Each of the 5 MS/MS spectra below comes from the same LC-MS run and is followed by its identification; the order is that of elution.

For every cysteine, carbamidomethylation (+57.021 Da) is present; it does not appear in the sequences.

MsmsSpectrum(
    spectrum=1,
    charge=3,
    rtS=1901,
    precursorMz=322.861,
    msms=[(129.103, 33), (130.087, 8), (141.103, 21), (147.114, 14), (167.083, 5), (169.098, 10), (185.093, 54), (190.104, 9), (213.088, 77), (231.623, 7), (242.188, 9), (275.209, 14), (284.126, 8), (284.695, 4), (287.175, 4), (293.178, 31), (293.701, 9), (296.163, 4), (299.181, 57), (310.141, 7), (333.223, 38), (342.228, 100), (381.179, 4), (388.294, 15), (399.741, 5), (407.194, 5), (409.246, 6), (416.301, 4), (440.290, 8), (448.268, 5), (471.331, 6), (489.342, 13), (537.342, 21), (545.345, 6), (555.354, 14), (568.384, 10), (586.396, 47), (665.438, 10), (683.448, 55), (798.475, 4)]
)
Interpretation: APDPPTLKK
How sure: near certain, 99%
Chemical formula: C44H75N11O13
Bonds covered: 8 of 8
Precursor neutral mass: 965.561 Da
Identified fragments:
m/z 129.103: y1-H2O
m/z 130.087: y1-NH3
m/z 141.103: a2
m/z 147.114: y1
m/z 169.098: b2
m/z 185.093: int(PD-CO)
m/z 213.088: int(PD)
m/z 242.188: int(LK)
m/z 275.209: y2
m/z 284.126: b3
m/z 284.695: y5-H2O^2+
m/z 293.701: y5^2+
m/z 296.163: int(PPT)
m/z 299.181: y8^3+
m/z 310.141: int(PDP)
m/z 333.223: y6-H2O^2+
m/z 342.228: y6^2+
m/z 381.179: b4
m/z 388.294: y3
m/z 399.741: y7^2+
m/z 407.194: int(PDPP)
m/z 409.246: int(PPTL)
m/z 440.290: int(PTLK)
m/z 448.268: y8^2+
m/z 471.331: y4-H2O
m/z 489.342: y4
m/z 537.342: int(PPTLK)
m/z 568.384: y5-H2O
m/z 586.396: y5
m/z 665.438: y6-H2O
m/z 683.448: y6
m/z 798.475: y7

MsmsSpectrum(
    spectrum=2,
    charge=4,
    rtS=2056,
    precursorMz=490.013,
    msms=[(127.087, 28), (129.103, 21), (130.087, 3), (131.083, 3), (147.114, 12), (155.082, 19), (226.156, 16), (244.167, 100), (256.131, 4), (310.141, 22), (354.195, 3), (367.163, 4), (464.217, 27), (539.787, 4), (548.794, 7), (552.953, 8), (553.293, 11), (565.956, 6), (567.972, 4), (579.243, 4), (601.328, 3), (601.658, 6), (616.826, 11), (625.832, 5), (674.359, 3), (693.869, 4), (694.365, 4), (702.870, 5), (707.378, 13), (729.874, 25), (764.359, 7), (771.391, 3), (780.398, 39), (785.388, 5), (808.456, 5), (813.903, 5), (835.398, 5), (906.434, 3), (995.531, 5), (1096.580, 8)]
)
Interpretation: GPTGERPLAAGKDPGPPDPK
How sure: very likely, 90%
Chemical formula: C85H137N25O28
Bonds covered: 8 of 19
Precursor neutral mass: 1956.023 Da
Identified fragments:
m/z 127.087: a2
m/z 129.103: y1-H2O
m/z 130.087: y1-NH3
m/z 147.114: y1
m/z 155.082: b2
m/z 226.156: y2-H2O
m/z 244.167: y2
m/z 256.131: b3
m/z 310.141: int(PPD)
m/z 354.195: y7^2+
m/z 367.163: int(DPGP)
m/z 464.217: int(PGPPD)
m/z 539.787: y11^2+
m/z 567.972: y17^3+
m/z 601.658: y18^3+
m/z 616.826: b13-H2O^2+
m/z 625.832: b13^2+
m/z 674.359: b14^2+
m/z 693.869: b15-H2O^2+
m/z 694.365: b15-H2O^2+ 13C
m/z 702.870: b15^2+
m/z 707.378: y7

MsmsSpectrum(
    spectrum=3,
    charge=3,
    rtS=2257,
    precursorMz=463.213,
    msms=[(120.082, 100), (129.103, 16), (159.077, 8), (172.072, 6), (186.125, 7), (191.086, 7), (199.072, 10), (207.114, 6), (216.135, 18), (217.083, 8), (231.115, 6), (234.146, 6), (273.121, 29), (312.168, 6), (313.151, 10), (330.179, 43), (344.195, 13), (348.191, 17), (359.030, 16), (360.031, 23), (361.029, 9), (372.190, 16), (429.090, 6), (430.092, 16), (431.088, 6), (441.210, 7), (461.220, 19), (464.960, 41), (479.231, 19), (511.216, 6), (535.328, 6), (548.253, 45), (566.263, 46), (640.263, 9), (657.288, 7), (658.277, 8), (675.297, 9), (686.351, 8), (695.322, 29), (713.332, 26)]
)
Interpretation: TGNVSSEFSMNSK
How sure: near certain, 99%
Chemical formula: C56H90N16O23S
Bonds covered: 8 of 12
Precursor neutral mass: 1386.617 Da
Identified fragments:
m/z 120.082: immonium F
m/z 129.103: y1-H2O
m/z 159.077: b2
m/z 172.072: int(GN)
m/z 199.072: int(SE-H2O)
m/z 216.135: y2-H2O
m/z 217.083: int(SE)
m/z 231.115: y4-H2O^2+
m/z 234.146: y2
m/z 273.121: b3
m/z 330.179: y3-H2O
m/z 344.195: a4
m/z 348.191: y3
m/z 372.190: b4
m/z 441.210: b5-H2O
m/z 461.220: y4-H2O
m/z 479.231: y4
m/z 548.253: y5-H2O
m/z 566.263: y5
m/z 657.288: b7-H2O
m/z 658.277: b7-NH3
m/z 675.297: b7
m/z 695.322: y6-H2O
m/z 713.332: y6

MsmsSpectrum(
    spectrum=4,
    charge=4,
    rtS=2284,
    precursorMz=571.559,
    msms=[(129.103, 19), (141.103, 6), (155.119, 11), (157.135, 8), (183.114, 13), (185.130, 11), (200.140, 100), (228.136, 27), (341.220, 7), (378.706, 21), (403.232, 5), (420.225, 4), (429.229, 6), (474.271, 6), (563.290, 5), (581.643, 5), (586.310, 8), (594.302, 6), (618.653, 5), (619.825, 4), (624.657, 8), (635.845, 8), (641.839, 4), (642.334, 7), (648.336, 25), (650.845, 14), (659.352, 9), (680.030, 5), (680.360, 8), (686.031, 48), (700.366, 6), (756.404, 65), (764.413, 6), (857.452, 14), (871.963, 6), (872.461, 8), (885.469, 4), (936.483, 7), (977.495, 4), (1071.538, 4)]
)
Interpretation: NILAESQKEVGEKTPGQAGQAK
How sure: near certain, 99%
Chemical formula: C96H163N29O35
Bonds covered: 12 of 21
Precursor neutral mass: 2282.207 Da
Identified fragments:
m/z 129.103: y1-H2O
m/z 157.135: int(LA-CO)
m/z 185.130: int(LA)
m/z 200.140: a2
m/z 228.136: b2
m/z 341.220: b3
m/z 378.706: y8^2+
m/z 403.232: y4
m/z 420.225: y9-H2O^2+
m/z 429.229: y9^2+
m/z 474.271: y5
m/z 581.643: y17^3+
m/z 586.310: y12^2+
m/z 624.657: y18^3+
m/z 635.845: y13^2+
m/z 648.336: y19^3+
m/z 659.352: y7
m/z 686.031: y20^3+
m/z 700.366: y14^2+
m/z 764.413: b14^2+
m/z 857.452: y9
m/z 871.963: y17^2+
m/z 872.461: y17^2+ 13C
m/z 936.483: y18^2+

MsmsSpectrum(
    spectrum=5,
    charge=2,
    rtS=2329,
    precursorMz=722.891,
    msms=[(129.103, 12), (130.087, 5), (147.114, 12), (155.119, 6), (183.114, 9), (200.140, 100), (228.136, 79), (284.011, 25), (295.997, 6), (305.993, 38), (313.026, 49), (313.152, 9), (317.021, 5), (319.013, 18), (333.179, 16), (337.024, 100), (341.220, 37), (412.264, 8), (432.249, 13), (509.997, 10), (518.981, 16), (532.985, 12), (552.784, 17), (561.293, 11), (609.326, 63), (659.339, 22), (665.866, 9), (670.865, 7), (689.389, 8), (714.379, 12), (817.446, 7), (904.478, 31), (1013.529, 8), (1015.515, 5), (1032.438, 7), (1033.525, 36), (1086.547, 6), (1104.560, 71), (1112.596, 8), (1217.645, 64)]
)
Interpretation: NILAESQKEVGEK
How sure: near certain, 99%
Chemical formula: C61H105N17O23
Bonds covered: 11 of 12
Precursor neutral mass: 1443.767 Da
Identified fragments:
m/z 129.103: y1-H2O
m/z 130.087: y1-NH3
m/z 147.114: y1
m/z 200.140: a2
m/z 228.136: b2
m/z 333.179: y3
m/z 341.220: b3
m/z 432.249: y4
m/z 552.784: y10^2+
m/z 561.293: y5
m/z 609.326: y11^2+
m/z 665.866: y12^2+
m/z 689.389: y6
m/z 714.379: prec-NH3^2+
m/z 817.446: y7
m/z 904.478: y8
m/z 1013.529: b9
m/z 1015.515: y9-H2O
m/z 1033.525: y9
m/z 1086.547: y10-H2O
m/z 1104.560: y10
m/z 1112.596: b10
m/z 1217.645: y11

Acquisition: The material is from Homo sapiens. Digestion protease: trypsin. The technique used to fragment the peptides was HCD.